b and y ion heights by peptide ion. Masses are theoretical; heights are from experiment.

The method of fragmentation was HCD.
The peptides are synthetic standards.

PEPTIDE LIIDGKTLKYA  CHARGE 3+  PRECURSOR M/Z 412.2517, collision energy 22
227.175,0.16 <b2>
253.118,0.08 <y2>
381.213,0.01 <y3>
390.734,0.16 <y7^2>
448.248,0.10 <y8^2>
455.286,0.01 <b4>
504.790,1.00 <y9^2>
561.332,0.31 <y10^2>
595.345,0.03 <y5>
780.461,0.03 <y7>
895.488,0.05 <y8>

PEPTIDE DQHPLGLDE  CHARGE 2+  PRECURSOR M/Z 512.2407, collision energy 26
148.060,0.70 <y1>
244.093,0.05 <b2>
263.087,1.00 <y2>
324.659,0.02 <b6^2>
376.171,0.03 <y3>
381.152,0.32 <b3>
381.201,0.04 <b7^2>
433.193,0.04 <y4>
438.714,0.22 <b8^2>
478.204,0.02 <b4>
591.289,0.20 <b5>
643.330,0.07 <y6>
648.310,0.29 <b6>
761.394,0.89 <b7>
780.389,0.07 <y7>
876.421,0.71 <b8>

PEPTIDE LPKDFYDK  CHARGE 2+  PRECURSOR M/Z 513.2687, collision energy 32
147.113,0.13 <y1>
211.144,0.05 <b2>
262.140,0.09 <y2>
408.200,0.11 <y6^2>
425.203,0.09 <y3>
456.727,1.00 <y7^2>
572.271,0.16 <y4>
687.298,0.40 <y5>
815.393,0.39 <y6>
879.425,0.09 <b7>
912.446,0.49 <y7>

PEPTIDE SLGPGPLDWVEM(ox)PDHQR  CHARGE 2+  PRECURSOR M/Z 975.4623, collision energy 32
175.119,0.18 <y1>
201.123,0.04 <b2>
258.145,0.06 <b3>
303.178,0.25 <y2>
355.198,0.03 <b4>
412.219,0.03 <b5>
440.236,0.79 <y3>
555.263,0.03 <y4>
622.356,0.03 <b7>
652.316,0.98 <y5>
664.788,0.03 <y10^2>
737.383,0.13 <b8>
769.856,0.30 <y12^2>
798.367,0.17 <y13^2>
799.352,0.30 <y6>
846.894,0.77 <y14^2>
875.404,1.00 <y15^2>
923.462,0.08 <b9>
928.394,0.49 <y7>
931.946,0.03 <y16^2>
1022.531,0.03 <b10>
1027.463,0.38 <y8>
1151.573,0.04 <b11>
1213.542,0.46 <y9>
1328.569,0.20 <y10>
1538.706,0.08 <y12>
1595.727,0.04 <y13>

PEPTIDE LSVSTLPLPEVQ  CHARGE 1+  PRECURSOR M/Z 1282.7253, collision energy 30
201.123,0.10 <b2>
246.145,0.16 <y2>
300.192,0.09 <b3>
472.240,1.00 <y4>
585.324,0.05 <y5>
601.356,0.07 <b6>
682.377,0.39 <y6>
698.408,0.07 <b7>
795.461,0.05 <y7>